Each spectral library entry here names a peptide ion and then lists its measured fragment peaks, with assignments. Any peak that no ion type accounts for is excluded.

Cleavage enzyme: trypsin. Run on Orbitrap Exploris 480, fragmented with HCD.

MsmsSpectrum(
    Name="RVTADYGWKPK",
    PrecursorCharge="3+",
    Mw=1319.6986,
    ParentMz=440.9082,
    ms2=[(543.291, 9999, "b5"), (136.076, 8393, "immonium Y"), (129.103, 6625, "y1-H2O"), (615.366, 3672, "y5"), (244.168, 2165, "y2"), (147.113, 2029, "y1"), (428.264, 1604, "b4"), (226.156, 1159, "y2-H2O"), (159.093, 1088, "immonium W"), (372.265, 994, "y3"), (389.719, 944, "y6++"), (558.337, 919, "y4"), (130.087, 867, "y1-NH3"), (526.266, 861, "b5-NH3"), (137.078, 763, "immonium Y M+1"), (778.436, 760, "y6"), (308.188, 726, "y5++"), (357.224, 717, "b3"), (763.380, 561, "b7"), (120.082, 470, "b2-NH3++"), (112.087, 413, "immonium R-NH3"), (339.214, 396, "b3-H2O")]
)
Confidence: almost certain, 99%

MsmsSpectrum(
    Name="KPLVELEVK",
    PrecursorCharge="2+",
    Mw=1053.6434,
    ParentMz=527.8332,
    ms2=[(926.562, 9999, "y8"), (129.103, 6088, "y1-H2O"), (463.784, 4240, "y8++"), (246.182, 3549, "y2"), (809.480, 3542, "b7"), (829.507, 3386, "y7"), (716.422, 2968, "y6"), (147.114, 2829, "y1"), (519.322, 2807, "prec-NH3++"), (681.383, 2335, "internal-PLVELE"), (617.352, 1763, "y5"), (518.829, 1634, "prec-H2O++"), (130.087, 1454, "y1-NH3"), (211.145, 1391, "b4-NH3++"), (908.551, 1390, "b8"), (488.312, 1183, "y4"), (101.108, 1040, "a1"), (680.433, 951, "b6"), (226.157, 898, "b2"), (552.343, 854, "internal-PLVEL"), (792.449, 781, "b7-NH3"), (321.231, 696, "b3-H2O"), (310.215, 628, "internal-PLV"), (791.470, 619, "b7-H2O"), (567.354, 616, "b5"), (342.204, 612, "internal-LVE"), (471.249, 521, "internal-VELE"), (438.311, 439, "b4"), (339.242, 404, "b3"), (228.173, 392, "y2-H2O"), (890.546, 373, "b8-H2O"), (891.531, 308, "b8-NH3"), (375.226, 307, "y3"), (599.340, 307, "y5-H2O"), (550.326, 272, "b5-NH3"), (209.128, 259, "b2-NH3"), (880.552, 239, "a8"), (208.148, 237, "b2-H2O"), (102.055, 231, "immonium E")]
)
Confidence: almost certain, 99%